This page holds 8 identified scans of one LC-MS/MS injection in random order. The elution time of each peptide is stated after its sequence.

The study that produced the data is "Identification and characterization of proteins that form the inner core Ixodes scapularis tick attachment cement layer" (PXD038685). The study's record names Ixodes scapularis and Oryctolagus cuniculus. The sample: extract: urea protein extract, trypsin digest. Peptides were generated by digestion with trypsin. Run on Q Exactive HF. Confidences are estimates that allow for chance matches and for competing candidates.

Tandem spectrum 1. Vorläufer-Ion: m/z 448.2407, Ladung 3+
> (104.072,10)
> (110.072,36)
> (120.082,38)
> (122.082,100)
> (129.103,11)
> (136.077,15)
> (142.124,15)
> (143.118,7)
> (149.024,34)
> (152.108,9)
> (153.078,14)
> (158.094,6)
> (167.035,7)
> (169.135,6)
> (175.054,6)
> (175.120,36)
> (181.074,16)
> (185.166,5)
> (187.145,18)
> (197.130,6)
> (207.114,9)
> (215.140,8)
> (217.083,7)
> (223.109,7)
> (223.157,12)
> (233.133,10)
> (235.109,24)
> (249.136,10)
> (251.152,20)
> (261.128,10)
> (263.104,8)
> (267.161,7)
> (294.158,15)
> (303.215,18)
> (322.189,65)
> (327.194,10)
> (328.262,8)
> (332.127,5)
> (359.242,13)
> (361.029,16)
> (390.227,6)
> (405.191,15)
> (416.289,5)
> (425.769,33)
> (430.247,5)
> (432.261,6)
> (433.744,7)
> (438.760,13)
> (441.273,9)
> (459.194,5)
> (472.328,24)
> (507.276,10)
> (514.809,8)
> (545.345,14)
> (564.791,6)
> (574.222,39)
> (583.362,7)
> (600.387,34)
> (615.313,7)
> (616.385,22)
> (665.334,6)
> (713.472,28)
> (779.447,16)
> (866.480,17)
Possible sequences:
1. LTDFSYALEKR | very strong, 99%
Fragment assignments: imm(F) 120.082, imm(Y) 136.077, y1-17 158.094, y1 175.120, a2 187.145, b2-18 197.130, b2 215.140, y2 303.215, y6^2+ 390.227, y3 432.261, y7^2+ 433.744, y8^2+ 507.276, y4 545.345, y9^2+ 564.791, y10^2+ 615.313, y5 616.385, y6 779.447, y7 866.480
Recorded at 75.0 min

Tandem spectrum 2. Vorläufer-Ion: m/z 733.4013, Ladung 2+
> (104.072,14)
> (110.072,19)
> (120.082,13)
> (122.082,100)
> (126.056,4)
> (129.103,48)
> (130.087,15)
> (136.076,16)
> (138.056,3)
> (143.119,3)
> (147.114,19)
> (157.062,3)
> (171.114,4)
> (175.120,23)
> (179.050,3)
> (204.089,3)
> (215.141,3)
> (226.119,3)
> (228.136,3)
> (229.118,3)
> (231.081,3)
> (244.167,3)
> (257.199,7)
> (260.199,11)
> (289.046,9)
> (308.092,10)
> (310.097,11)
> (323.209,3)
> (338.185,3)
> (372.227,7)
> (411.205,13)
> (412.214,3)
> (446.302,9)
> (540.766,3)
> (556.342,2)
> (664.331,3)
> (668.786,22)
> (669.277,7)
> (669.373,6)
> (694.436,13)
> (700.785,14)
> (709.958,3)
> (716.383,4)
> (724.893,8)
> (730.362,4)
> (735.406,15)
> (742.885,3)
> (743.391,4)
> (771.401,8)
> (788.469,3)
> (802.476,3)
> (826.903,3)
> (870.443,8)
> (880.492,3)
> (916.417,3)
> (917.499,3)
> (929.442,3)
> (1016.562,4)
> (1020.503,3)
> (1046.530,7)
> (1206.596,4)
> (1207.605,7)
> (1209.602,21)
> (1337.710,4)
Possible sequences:
1. KKYEDNLESVLK | very strong, 99%
Fragment assignments: y1-18 129.103, y1-17 130.087, imm(Y) 136.076, y1 147.114, b2 257.199, y2 260.199, y4 446.302, b5 664.331, prec-17^2+ 724.893, y7 802.476, y8 917.499, b8 1020.503, y9 1046.530, b10 1206.596, y10 1209.602, y11 1337.710
Recorded at 68.0 min

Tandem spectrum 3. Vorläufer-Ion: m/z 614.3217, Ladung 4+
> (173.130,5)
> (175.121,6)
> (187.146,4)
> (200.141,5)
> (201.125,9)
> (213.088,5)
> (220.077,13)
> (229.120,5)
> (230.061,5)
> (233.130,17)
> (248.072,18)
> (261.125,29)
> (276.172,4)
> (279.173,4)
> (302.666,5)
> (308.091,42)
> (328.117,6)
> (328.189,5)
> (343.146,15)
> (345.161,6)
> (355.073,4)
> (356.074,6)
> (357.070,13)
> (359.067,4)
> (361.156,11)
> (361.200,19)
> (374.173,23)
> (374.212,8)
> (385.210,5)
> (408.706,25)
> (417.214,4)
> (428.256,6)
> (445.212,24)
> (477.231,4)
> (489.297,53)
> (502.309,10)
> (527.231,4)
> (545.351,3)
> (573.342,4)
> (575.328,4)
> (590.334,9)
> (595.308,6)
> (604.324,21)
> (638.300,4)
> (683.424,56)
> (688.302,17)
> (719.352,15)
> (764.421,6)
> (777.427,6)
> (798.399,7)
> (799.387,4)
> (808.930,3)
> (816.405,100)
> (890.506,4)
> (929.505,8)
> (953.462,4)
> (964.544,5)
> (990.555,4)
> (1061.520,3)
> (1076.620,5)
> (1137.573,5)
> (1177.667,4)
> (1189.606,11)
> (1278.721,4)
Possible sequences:
1. C[Carbamidomethyl]SLTTFKDLAKPYIPDDWRK | very strong, 99%
Fragment assignments: internal SL-28 173.130, internal AK 200.141, internal SL 201.125, internal PD 213.088, a2 220.077, internal DL 229.120, b2-18 230.061, internal PY-28 233.130, b2 248.072, internal PY 261.125, internal FK 276.172, y4^2+ 302.666, internal PDD 328.117, b3-18 343.146, b3 361.156, internal PYI 374.212, y6^2+ 408.706, internal KDLA 428.256, b8^2+ 477.231, y3 489.297, internal KPYI 502.309, y9^2+ 595.308, y4 604.324, y5 719.352, y6-18 798.399, y13^2+ 808.930, y6 816.405, b10 1137.573, y9 1189.606
Recorded at 89.7 min

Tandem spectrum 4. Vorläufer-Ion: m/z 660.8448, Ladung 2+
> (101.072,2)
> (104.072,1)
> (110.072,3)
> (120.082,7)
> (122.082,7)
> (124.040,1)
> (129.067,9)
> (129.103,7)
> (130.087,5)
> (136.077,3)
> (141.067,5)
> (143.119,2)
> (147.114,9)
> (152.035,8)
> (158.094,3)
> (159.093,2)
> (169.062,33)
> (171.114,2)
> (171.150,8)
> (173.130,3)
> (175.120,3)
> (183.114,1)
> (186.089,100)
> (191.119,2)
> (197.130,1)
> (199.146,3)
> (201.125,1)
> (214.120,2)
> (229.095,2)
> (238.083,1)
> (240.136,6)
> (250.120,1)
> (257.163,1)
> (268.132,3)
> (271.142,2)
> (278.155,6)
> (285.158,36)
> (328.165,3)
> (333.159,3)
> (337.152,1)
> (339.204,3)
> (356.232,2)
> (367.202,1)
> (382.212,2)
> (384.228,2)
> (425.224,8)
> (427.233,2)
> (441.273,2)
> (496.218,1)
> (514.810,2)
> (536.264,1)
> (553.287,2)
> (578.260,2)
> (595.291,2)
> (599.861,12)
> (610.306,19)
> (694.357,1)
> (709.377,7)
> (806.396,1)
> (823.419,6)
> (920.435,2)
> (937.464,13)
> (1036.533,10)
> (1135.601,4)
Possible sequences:
1. GQVVNNVGQFMK | very strong, 99%
Fragment assignments: imm(Q) 101.072, imm(F) 120.082, y1-18 129.103, y1-17 130.087, y1 147.114, a2 158.094, b2-17 169.062, internal VV-28 171.150, b2 186.089, internal VV 199.146, internal VN 214.120, internal NN 229.095, a3 257.163, b3-17 268.132, internal NVG 271.142, y2 278.155, b3 285.158, internal VNN 328.165, internal GQF 333.159, a4 356.232, b4-17 367.202, b4 384.228, y3 425.224, internal VVNN 427.233, y4 553.287, b6-17 595.291, y5 610.306, b7-17 694.357, y6 709.377, y7-17 806.396, y7 823.419, y8-17 920.435, y8 937.464, y9 1036.533, y10 1135.601
Recorded at 75.2 min

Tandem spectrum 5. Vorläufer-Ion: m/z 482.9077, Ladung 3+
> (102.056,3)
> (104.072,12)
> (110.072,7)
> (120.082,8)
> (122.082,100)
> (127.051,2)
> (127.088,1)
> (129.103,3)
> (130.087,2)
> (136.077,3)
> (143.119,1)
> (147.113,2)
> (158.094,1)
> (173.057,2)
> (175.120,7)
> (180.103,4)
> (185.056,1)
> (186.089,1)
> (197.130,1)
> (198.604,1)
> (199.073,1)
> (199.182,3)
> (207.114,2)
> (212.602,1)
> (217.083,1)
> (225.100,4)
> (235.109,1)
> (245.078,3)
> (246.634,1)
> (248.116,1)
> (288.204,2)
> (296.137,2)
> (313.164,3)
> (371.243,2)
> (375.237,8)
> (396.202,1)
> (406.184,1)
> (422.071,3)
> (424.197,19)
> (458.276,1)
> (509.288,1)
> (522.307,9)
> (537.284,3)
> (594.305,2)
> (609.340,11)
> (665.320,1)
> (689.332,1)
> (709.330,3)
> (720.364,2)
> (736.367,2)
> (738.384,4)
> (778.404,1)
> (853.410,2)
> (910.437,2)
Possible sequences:
1. HSAQIGDESFSIR | very strong, 99%
Fragment assignments: imm(E) 102.056, imm(H) 110.072, imm(F) 120.082, y1-17 158.094, y1 175.120, b4^2+ 212.602, b2 225.100, y2 288.204, b3 296.137, y3 375.237, a4 396.202, b4-18 406.184, b4 424.197, a5 509.288, y4 522.307, b5 537.284, b6 594.305, y5 609.340, b7 709.330, y6 738.384, y7 853.410, y8 910.437
Recorded at 69.0 min

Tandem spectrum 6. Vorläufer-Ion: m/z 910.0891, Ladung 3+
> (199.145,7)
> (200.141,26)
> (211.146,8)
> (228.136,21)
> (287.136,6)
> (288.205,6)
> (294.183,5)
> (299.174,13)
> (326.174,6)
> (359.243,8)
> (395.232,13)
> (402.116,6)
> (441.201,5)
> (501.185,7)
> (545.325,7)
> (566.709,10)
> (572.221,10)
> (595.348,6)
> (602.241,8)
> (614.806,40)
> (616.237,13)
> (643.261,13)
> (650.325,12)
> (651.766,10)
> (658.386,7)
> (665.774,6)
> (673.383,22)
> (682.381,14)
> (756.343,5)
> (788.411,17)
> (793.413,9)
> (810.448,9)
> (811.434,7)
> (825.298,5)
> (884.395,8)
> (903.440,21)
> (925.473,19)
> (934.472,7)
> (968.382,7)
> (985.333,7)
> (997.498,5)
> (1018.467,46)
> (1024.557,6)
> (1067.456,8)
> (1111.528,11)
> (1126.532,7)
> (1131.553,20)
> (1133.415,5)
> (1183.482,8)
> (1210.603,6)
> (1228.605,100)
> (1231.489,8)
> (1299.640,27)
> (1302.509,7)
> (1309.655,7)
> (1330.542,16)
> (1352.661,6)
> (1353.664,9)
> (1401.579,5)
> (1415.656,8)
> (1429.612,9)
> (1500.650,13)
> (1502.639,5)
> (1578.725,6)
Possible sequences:
1. VVSPSGHEDDC[Carbamidomethyl]FVAPLDDDQWALR | very strong, 99%
Fragment assignments: b2 199.145, internal PL 211.146, y2 288.205, internal PLD 326.174, y3 359.243, internal PLDD 441.201, y4 545.325, y10^2+ 614.806, y11^2+ 650.325, b12^2+ 665.774, y5 673.383, y6 788.411, y7 903.440, y8 1018.467, y9 1131.553, b11 1183.482, y10-18 1210.603, y10 1228.605, y11 1299.640, b12 1330.542, b13 1429.612, b14 1500.650
Recorded at 97.0 min

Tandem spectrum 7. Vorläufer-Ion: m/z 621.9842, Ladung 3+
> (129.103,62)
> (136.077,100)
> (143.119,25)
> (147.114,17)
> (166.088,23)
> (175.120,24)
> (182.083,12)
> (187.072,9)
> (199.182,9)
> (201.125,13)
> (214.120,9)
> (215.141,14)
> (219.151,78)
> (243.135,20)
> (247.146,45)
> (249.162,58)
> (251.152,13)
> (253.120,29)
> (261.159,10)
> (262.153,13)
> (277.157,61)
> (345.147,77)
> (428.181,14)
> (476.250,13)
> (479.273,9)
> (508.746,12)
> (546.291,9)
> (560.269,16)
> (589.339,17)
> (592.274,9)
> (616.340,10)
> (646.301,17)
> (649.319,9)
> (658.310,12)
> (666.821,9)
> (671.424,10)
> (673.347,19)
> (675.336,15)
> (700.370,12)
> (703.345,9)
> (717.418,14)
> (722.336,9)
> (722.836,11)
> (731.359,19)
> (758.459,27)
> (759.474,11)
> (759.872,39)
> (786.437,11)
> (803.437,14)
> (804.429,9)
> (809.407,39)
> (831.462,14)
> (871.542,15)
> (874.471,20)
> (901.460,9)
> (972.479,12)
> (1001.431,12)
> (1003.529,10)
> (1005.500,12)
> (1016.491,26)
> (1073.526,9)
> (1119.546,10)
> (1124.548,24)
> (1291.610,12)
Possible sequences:
1. VFVGGLGDNMAKEELER | very strong, 99%
Fragment assignments: y1 175.120, internal VGG 214.120, a2 219.151, b2 247.146, y4 546.291, y9^2+ 560.269, y11^2+ 646.301, y5-17 658.310, y5 675.336, y13-17^2+ 722.836, y13^2+ 731.359, y14^2+ 759.872, y6 803.437, y15^2+ 809.407, y7 874.471, b10-18 972.479, y8 1005.500, y9 1119.546, y11 1291.610
Recorded at 81.2 min

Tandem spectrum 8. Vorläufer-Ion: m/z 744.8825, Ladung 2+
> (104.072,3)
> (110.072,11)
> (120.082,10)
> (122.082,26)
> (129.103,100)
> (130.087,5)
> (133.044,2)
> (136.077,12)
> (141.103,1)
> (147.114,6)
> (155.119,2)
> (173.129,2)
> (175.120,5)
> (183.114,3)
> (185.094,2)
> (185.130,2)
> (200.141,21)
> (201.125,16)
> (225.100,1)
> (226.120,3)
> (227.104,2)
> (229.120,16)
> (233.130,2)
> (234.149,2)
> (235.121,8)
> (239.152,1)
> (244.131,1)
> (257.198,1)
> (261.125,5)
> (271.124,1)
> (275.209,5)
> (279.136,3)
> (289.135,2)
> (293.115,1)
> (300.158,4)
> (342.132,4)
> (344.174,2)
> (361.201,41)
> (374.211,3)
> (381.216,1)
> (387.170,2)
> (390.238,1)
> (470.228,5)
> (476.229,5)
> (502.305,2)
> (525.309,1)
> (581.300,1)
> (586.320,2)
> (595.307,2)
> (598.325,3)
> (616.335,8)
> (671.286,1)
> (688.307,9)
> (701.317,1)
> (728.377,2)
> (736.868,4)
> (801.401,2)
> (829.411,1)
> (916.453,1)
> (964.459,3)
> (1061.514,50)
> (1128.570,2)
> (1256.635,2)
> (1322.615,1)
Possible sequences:
1. DLAKPYIPDDWR | very strong, 99%
Fragment assignments: imm(Y) 136.077, y1 175.120, a2 201.125, b2 229.120, b3 300.158, y2-17 344.174, y2 361.201, internal PYI 374.211, y3 476.229, internal KPYI 502.305, b5 525.309, y9^2+ 595.307, y5-17 671.286, y5 688.307, internal PYIPDD 701.317, y6 801.401, y7 964.459, y8 1061.514, b10 1128.570
Recorded at 82.7 min